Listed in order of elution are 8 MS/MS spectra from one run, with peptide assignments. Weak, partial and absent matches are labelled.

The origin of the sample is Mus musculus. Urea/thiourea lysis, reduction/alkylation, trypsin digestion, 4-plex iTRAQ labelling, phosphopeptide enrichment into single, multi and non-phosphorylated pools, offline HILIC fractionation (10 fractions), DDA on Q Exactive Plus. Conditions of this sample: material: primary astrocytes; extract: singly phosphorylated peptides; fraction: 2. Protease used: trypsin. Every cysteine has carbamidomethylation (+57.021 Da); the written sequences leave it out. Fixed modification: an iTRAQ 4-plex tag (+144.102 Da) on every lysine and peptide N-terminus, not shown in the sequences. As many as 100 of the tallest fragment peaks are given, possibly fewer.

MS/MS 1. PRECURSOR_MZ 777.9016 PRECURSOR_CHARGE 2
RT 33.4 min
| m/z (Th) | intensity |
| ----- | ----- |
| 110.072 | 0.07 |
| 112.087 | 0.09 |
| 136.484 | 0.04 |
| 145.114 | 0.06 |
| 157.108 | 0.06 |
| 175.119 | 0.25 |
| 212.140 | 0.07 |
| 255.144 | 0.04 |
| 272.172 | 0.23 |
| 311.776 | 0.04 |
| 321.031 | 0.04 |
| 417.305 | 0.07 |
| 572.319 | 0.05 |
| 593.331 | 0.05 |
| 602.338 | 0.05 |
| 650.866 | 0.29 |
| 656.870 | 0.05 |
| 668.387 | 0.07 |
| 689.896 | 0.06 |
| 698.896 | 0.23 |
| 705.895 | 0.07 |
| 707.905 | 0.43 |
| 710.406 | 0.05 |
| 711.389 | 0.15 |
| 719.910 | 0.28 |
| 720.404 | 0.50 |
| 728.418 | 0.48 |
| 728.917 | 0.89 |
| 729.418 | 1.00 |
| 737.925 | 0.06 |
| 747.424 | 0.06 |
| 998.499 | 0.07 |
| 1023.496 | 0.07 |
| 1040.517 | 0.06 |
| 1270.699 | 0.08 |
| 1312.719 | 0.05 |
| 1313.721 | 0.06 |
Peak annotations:
  175.119 y1
  272.172 y2
  728.418 y7
  417.305 b1
  157.108 y1-H2O
  255.144 y2-NH3
  710.406 y7-H2O
  711.389 y7-NH3
  729.418 b5-H3PO4
  593.331 b10-H3PO4(2+)
  728.917 precursor-H3PO4(2+)
  112.087 Imm-R-NH3
ID: KAGS(+79.97)DAAASRPR
Estimated confidence: 0.85
Lower-ranked matches: none
Precursor mass error: -2.1 ppm
Backbone bonds with an ion: 4 of 11
From protein: Large ribosomal subunit protein eL6 (Rpl6, P47911)

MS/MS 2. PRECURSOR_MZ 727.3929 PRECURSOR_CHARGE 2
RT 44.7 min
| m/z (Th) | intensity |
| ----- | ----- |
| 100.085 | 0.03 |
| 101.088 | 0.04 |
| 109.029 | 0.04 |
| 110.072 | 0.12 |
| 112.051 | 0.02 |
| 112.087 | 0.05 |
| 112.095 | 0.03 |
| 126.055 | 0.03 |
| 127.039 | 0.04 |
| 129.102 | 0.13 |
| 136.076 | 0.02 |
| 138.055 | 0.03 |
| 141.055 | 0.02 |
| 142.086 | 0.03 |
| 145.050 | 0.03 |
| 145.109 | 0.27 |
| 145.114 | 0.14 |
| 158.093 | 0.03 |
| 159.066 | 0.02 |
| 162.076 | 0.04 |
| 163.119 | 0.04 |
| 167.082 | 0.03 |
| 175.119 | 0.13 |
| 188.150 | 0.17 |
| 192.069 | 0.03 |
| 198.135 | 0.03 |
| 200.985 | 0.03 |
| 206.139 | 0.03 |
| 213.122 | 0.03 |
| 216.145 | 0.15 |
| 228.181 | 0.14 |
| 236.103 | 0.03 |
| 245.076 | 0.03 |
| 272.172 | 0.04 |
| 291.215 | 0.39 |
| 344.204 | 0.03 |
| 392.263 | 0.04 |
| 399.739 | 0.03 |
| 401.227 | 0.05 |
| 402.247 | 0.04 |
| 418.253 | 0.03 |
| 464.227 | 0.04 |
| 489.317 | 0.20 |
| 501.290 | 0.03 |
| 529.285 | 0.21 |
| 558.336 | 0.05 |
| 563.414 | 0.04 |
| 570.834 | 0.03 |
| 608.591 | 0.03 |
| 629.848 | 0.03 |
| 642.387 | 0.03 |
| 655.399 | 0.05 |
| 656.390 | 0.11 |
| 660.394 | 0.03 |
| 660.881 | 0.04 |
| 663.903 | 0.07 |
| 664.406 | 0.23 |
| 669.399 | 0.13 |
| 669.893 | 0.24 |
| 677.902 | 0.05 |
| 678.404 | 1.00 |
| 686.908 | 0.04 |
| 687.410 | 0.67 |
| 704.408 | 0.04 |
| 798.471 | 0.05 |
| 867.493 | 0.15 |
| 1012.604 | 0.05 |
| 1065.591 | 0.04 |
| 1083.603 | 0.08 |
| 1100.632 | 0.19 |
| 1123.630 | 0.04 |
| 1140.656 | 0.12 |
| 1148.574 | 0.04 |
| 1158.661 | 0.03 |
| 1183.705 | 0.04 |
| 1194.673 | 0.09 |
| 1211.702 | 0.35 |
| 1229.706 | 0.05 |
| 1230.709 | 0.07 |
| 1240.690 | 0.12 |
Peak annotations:
  291.215 y1
  392.263 y2
  489.317 y3
  216.145 b1
  344.204 b2
  401.227 b3
  529.285 b4
  798.471 b6
  399.739 b6(2+)
  558.336 y4-H3PO4
  1012.604 y8-H3PO4
  1140.656 y9-H3PO4
  570.834 y9-H3PO4(2+)
  867.493 b7-H3PO4
  1065.591 b9-H3PO4
  188.150 a1
  501.290 a4
  678.404 precursor-H3PO4(2+)
  112.087 Imm-R-NH3
  145.109 tag ion
ID: AQGQIRS(+79.97)PTK
Estimated confidence: 0.99
Lower-ranked matches: none
Precursor mass error: +1.3 ppm
Backbone bonds with an ion: 8 of 9
From protein: Adenylyl cyclase-associated protein 2 (Cap2, Q9CYT6)

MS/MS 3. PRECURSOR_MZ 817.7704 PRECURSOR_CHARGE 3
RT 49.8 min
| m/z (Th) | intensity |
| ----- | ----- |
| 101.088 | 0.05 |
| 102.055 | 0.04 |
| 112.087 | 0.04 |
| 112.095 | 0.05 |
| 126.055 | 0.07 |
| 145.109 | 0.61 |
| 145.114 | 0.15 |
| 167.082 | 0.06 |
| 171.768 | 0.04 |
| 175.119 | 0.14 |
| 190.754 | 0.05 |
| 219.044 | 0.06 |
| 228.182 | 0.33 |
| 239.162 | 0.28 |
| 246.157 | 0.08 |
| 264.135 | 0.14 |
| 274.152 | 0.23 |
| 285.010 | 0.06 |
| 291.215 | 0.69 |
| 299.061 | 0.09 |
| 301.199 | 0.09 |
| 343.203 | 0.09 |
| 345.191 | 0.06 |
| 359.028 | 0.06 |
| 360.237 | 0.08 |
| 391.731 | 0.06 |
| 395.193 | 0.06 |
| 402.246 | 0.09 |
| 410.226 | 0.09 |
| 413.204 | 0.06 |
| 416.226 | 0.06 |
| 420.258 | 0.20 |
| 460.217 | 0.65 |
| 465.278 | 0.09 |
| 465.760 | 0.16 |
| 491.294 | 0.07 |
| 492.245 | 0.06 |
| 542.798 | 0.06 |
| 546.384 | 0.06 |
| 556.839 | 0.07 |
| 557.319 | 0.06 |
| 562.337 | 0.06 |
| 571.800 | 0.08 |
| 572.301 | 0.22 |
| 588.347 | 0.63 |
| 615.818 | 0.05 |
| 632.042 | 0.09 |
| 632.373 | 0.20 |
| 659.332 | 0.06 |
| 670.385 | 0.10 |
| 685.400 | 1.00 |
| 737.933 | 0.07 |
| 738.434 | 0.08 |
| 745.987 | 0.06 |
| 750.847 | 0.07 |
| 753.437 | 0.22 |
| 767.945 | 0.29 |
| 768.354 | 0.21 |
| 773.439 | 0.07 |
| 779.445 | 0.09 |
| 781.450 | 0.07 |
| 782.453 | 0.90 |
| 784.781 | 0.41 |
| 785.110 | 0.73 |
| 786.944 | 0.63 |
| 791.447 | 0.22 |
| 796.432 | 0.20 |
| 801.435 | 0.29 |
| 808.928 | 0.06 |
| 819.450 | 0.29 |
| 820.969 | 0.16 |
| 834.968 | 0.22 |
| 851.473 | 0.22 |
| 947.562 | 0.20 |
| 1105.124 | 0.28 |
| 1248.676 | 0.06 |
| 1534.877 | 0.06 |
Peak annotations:
  291.215 y1
  420.258 y2
  491.294 y3
  588.347 y4
  685.400 y5
  343.203 y5(2+)
  782.453 y6
  391.731 y6(2+)
  274.152 b1
  345.191 b2
  460.217 b3
  819.450 b5
  410.226 b5(2+)
  402.246 y2-H2O
  851.473 y7-H3PO4
  562.337 y8-H3PO4(2+)
  1534.877 y12-H3PO4
  767.945 y12-H3PO4(2+)
  947.562 y14-H3PO4(2+)
  801.435 b5-H2O
  542.798 b8-H2O(2+)
  834.968 b12-H3PO4(2+)
  246.157 a1
  791.447 a5
  785.110 precursor-H3PO4(3+)
  360.237 SK internal
  395.193 PPAE internal
  492.245 PPPAE internal
  102.055 Imm-E
  145.109 tag ion
ID: EADSKPVSQKS(+79.97)PPPAEK
Estimated confidence: 0.95
Lower-ranked matches: none
Precursor mass error: -0.5 ppm
Backbone bonds with an ion: 10 of 16
From protein: BAG family molecular chaperone regulator 3 (Bag3, Q9JLV1)

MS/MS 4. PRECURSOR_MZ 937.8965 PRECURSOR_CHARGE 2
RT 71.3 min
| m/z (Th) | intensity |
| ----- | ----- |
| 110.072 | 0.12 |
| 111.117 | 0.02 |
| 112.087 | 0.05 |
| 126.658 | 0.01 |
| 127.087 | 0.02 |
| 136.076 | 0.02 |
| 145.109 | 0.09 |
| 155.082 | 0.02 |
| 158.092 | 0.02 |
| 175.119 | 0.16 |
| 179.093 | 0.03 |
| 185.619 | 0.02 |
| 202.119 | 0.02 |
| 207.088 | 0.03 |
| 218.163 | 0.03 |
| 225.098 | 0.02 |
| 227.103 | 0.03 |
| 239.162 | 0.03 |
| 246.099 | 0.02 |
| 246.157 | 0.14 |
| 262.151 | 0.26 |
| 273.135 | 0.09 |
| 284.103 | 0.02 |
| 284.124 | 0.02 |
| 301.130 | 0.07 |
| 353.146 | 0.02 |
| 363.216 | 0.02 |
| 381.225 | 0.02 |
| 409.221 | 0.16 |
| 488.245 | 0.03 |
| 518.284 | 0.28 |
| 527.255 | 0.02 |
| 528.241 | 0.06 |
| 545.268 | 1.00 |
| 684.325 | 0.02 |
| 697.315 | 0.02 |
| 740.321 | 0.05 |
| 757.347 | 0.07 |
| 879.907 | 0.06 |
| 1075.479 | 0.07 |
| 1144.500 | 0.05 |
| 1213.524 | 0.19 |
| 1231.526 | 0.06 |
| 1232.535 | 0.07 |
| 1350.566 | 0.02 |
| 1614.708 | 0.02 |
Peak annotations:
  175.119 y1
  262.151 y2
  488.245 y4
  545.268 y5
  757.347 y7
  1075.479 y11
  246.157 b1
  409.221 b2
  158.092 y1-NH3
  527.255 y5-H2O
  528.241 y5-NH3
  740.321 y7-NH3
  1144.500 y12-H3PO4
  1231.526 y13-H3PO4
  1232.535 b11-H3PO4
  218.163 a1
  381.225 a2
  518.284 a3
  127.087 GP-CO internal
  155.082 GP internal
  207.088 HS-H2O internal
  225.098 HS internal
  227.103 PE internal
  273.135 YH-CO internal
  284.124 GPE internal
  301.130 YH internal
  110.072 Imm-H
  112.087 Imm-R-NH3
  136.076 Imm-Y
  145.109 tag ion
ID: TYHSS(+79.97)GGGFPDGPESR
Estimated confidence: 0.90
Lower-ranked matches: TYHS(+79.97)SGGGFPDGPESR (confidence 0.05)
Precursor mass error: +1.6 ppm
Backbone bonds with an ion: 8 of 15
From protein: Splicing regulator ARVCF (Arvcf, P98203)

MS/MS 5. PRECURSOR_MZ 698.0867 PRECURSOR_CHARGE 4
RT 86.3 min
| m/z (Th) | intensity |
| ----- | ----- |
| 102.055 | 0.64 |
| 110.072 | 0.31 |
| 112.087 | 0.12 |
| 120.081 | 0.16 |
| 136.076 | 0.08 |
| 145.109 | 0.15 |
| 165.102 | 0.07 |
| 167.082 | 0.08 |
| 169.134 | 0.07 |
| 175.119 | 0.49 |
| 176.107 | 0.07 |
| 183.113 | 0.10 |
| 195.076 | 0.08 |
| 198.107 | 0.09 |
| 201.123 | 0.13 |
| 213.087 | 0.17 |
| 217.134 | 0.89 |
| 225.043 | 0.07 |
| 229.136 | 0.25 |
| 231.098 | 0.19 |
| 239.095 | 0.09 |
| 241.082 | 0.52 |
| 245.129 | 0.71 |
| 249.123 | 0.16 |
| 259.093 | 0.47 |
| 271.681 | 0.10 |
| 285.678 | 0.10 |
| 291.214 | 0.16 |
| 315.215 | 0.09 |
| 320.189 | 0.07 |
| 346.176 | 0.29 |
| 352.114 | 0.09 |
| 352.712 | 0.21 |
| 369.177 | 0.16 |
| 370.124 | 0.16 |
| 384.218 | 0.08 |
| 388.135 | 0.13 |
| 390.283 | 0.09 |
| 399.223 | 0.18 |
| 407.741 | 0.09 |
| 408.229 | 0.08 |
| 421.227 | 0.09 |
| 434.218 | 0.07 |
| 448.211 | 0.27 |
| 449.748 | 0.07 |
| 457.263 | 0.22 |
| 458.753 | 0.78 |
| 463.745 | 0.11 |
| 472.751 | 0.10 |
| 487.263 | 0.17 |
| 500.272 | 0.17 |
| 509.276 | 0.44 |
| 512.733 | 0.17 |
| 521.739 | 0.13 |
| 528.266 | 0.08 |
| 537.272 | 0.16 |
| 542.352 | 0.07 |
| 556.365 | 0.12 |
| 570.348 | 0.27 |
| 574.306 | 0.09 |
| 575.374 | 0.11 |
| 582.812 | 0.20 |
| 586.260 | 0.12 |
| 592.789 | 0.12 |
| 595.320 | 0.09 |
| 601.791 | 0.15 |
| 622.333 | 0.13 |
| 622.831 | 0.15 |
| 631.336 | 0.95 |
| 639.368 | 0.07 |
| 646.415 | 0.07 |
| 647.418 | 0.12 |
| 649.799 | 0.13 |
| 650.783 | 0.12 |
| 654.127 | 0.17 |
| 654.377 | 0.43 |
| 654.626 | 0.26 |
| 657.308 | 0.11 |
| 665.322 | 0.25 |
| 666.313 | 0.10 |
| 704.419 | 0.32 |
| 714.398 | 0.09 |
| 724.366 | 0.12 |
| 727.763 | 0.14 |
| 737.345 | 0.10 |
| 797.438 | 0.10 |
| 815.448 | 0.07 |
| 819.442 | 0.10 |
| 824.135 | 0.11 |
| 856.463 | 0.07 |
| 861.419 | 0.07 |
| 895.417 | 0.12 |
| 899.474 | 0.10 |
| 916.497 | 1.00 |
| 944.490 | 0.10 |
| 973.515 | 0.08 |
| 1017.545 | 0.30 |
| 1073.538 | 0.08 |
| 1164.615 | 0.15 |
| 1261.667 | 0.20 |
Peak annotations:
  175.119 y1
  575.374 y3
  704.419 y4
  352.712 y4(2+)
  819.442 y5
  916.497 y6
  458.753 y6(2+)
  1017.545 y7
  509.276 y7(2+)
  1164.615 y8
  582.812 y8(2+)
  1261.667 y9
  631.336 y9(2+)
  421.227 y9(3+)
  521.739 b8(2+)
  586.260 b9(2+)
  650.783 b10(2+)
  899.474 y6-NH3
  449.748 y6-H2O(2+)
  500.272 y7-H2O(2+)
  622.333 y9-H2O(2+)
  457.263 b3-H3PO4
  229.136 b3-H3PO4(2+)
  570.348 b4-H3PO4
  285.678 b4-H3PO4(2+)
  737.345 b5-H2O
  369.177 b5-H2O(2+)
  714.398 b6-H3PO4
  815.448 b7-H3PO4
  895.417 b7-H2O
  408.229 b7-H3PO4(2+)
  448.211 b7-H2O(2+)
  944.490 b8-H3PO4
  472.751 b8-H3PO4(2+)
  512.733 b8-H2O(2+)
  1073.538 b9-H3PO4
  537.272 b9-H3PO4(2+)
  601.791 b10-H3PO4(2+)
  666.313 b11-H3PO4(2+)
  183.113 IS-H2O internal
  201.123 IS internal
  213.087 PD internal
  217.134 PF-CO internal
  231.098 TE internal
  241.082 EE-H2O internal
  245.129 PF internal
  249.123 FT internal
  259.093 EE internal
  346.176 PFT internal
  370.124 EEE-H2O internal
  388.135 EEE internal
  102.055 Imm-E
  112.087 Imm-R-NH3
  120.081 Imm-F
  145.109 tag ion
  622.831 y9-H2O(2+)+i
ID: RSS(+79.97)ISGTEEEEVPFTPDEQKR
Estimated confidence: 0.60
Lower-ranked matches: RS(+79.97)SISGTEEEEVPFTPDEQKR (confidence 0.40)

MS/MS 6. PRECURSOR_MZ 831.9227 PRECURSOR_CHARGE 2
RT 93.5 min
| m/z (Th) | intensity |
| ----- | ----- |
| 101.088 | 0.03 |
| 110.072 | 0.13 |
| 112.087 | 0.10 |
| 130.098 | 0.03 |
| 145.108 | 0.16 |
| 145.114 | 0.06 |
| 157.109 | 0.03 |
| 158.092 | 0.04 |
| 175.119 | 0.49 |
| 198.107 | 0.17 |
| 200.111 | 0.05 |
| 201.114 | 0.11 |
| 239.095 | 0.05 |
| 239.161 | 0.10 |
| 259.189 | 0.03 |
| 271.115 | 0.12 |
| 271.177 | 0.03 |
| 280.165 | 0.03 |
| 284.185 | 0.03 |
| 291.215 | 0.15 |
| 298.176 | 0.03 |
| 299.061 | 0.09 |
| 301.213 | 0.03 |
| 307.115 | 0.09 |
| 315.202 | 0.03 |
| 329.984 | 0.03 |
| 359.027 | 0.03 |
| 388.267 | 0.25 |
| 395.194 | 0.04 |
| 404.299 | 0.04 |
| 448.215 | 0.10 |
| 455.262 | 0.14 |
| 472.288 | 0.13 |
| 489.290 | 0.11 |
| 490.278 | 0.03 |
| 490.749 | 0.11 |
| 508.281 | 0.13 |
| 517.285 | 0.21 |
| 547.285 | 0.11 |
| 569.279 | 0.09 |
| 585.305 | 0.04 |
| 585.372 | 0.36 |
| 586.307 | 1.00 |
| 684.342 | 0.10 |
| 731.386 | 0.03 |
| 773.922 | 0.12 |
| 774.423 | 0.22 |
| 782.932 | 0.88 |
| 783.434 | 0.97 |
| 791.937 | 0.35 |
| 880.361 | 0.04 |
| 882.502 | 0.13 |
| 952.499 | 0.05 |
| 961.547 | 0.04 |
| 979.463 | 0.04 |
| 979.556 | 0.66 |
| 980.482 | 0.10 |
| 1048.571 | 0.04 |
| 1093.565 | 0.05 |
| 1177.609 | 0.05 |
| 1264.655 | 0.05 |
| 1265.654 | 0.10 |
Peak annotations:
  175.119 y1
  472.288 y4
  585.372 y5
  882.502 y8
  979.556 y9
  490.278 y9(2+)
  301.213 b1
  517.285 b3
  157.109 y1-H2O
  158.092 y1-NH3
  271.177 y2-NH3
  455.262 y4-NH3
  961.547 y9-H2O
  1048.571 y10-H3PO4
  1264.655 y12-H3PO4
  586.307 b4-H3PO4
  490.749 b8-H3PO4(2+)
  489.290 a3
  782.932 precursor-H3PO4(2+)
  280.165 LPS-H2O internal
  298.176 LPS internal
  395.194 PPAE internal
  112.087 Imm-R-NH3
  145.108 tag ion
  783.434 precursor-H3PO4(2+)+i
ID: RSES(+79.97)PPAELPSLR
Estimated confidence: 0.99
Lower-ranked matches: none
Precursor mass error: +2.9 ppm
Backbone bonds with an ion: 7 of 12
From protein: E3 ubiquitin-protein ligase TRIP12 (Trip12, G5E870)

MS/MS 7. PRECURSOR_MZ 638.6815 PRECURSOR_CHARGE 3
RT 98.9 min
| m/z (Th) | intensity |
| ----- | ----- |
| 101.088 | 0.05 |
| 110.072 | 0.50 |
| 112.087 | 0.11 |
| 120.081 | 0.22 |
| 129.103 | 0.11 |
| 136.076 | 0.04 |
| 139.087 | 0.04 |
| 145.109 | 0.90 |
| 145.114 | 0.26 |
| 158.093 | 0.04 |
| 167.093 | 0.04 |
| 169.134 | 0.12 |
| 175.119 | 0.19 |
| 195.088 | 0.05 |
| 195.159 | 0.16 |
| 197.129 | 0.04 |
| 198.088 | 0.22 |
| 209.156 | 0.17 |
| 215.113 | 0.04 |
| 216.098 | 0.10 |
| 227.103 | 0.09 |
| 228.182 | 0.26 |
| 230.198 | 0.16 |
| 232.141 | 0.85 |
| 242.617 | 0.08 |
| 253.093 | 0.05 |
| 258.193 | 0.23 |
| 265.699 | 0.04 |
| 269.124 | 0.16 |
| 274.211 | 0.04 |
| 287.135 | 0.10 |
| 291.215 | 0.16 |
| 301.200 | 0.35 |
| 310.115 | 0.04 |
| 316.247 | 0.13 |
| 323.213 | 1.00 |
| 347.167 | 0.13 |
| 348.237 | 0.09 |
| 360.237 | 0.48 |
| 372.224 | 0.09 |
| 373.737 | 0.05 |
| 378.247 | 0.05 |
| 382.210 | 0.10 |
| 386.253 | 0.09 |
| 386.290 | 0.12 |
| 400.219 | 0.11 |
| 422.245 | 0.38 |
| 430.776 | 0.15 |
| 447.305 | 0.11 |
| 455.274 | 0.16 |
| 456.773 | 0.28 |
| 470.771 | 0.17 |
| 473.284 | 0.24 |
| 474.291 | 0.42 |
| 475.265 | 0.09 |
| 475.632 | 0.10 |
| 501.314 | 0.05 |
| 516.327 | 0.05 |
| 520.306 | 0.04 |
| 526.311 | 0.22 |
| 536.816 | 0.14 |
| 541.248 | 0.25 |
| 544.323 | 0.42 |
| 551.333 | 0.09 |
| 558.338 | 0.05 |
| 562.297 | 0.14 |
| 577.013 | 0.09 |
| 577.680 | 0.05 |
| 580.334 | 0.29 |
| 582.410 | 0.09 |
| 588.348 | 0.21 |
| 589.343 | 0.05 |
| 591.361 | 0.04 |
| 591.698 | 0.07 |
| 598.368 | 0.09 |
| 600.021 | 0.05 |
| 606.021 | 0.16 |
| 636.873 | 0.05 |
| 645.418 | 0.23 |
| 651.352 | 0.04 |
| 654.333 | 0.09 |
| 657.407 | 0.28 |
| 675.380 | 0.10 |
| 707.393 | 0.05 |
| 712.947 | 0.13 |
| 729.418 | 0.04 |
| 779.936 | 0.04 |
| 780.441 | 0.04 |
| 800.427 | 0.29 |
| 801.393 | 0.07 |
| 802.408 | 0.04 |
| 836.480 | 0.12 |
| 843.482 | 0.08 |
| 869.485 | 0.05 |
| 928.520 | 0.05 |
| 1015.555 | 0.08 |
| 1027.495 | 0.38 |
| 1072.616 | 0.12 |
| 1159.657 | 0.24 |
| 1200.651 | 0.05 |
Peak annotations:
  378.247 y2
  258.193 b1
  386.253 b3
  473.284 b4
  544.323 b5
  657.407 b6
  869.485 b8
  360.237 y2-H2O
  475.265 y3-H2O
  562.297 y4-H3PO4
  675.380 y5-H3PO4
  474.291 y6-H3PO4(2+)
  1159.657 y8-H3PO4
  580.334 y8-H3PO4(2+)
  636.873 y9-H3PO4(2+)
  779.936 y13-H3PO4(2+)
  455.274 b4-H2O
  526.311 b5-H2O
  230.198 a1
  516.327 a5
  606.021 precursor-H3PO4(3+)
  198.088 AGS-H2O internal
  216.098 AGS internal
  287.135 AGSA internal
  501.314 DKL internal
  598.368 LPDK internal
  145.109 tag ion
  780.441 y13-H3PO4(2+)+i
ID: LAGSALPDKLS(+79.97)DKS
Estimated confidence: 0.80
Lower-ranked matches: LAGSALPDKLSDKS(+79.97) (confidence 0.20)
From protein: Rho guanine nucleotide exchange factor 12 (Arhgef12, Q8R4H2)

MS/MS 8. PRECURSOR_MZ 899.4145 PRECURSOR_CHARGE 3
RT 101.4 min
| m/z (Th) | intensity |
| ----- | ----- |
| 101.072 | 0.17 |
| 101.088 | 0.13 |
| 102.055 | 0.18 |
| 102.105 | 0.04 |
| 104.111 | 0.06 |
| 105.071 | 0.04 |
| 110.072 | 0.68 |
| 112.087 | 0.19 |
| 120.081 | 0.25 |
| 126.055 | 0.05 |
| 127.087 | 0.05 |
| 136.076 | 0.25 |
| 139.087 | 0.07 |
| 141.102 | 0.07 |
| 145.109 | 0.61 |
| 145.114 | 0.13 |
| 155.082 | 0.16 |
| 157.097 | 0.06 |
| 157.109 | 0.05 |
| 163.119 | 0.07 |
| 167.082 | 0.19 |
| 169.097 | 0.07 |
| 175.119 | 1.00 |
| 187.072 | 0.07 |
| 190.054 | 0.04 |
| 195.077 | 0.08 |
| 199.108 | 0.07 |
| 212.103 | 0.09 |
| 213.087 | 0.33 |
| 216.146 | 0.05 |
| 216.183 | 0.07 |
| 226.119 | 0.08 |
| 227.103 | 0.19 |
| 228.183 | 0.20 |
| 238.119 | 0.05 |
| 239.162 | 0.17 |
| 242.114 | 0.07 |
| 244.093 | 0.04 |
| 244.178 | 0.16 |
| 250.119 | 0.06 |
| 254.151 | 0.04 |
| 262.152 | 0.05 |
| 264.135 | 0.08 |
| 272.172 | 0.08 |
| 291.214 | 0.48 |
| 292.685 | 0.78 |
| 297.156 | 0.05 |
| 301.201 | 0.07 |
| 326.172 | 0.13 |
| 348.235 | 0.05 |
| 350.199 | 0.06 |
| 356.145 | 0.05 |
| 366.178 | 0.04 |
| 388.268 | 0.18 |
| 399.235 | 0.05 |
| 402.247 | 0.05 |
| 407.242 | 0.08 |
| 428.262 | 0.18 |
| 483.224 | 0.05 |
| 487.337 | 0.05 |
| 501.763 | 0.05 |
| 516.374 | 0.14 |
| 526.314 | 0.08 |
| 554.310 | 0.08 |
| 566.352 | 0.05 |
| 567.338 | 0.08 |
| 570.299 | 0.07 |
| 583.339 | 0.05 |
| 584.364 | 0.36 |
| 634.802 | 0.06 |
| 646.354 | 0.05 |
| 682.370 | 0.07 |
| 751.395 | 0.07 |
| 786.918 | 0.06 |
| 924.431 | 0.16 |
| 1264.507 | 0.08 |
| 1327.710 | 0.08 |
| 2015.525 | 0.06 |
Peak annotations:
  175.119 y1
  584.364 y5
  292.685 y5(2+)
  350.199 y6(2+)
  634.802 y13(2+)
  924.431 y20(2+)
  244.178 b1
  407.242 b2
  554.310 b3
  682.370 b4
  157.109 y1-H2O
  567.338 y5-NH3
  751.395 b5-H3PO4
  216.183 a1
  526.314 a3
  212.103 GPG internal
  226.119 PGA internal
  244.093 GEG internal
  254.151 GPV internal
  297.156 PGAA internal
  483.224 PGAAGE internal
  101.072 Imm-Q
  102.055 Imm-E
  112.087 Imm-R-NH3
  120.081 Imm-F
  136.076 Imm-Y
  145.109 tag ion
ID: VYFQS(+79.97)PPGAAGEGPGGADDDGPVRR
Estimated confidence: 0.90
Lower-ranked matches: none
Precursor mass error: +2.5 ppm
Backbone bonds with an ion: 9 of 24
From protein: Protein phosphatase 1 regulatory subunit 14B (Ppp1r14b, Q62084)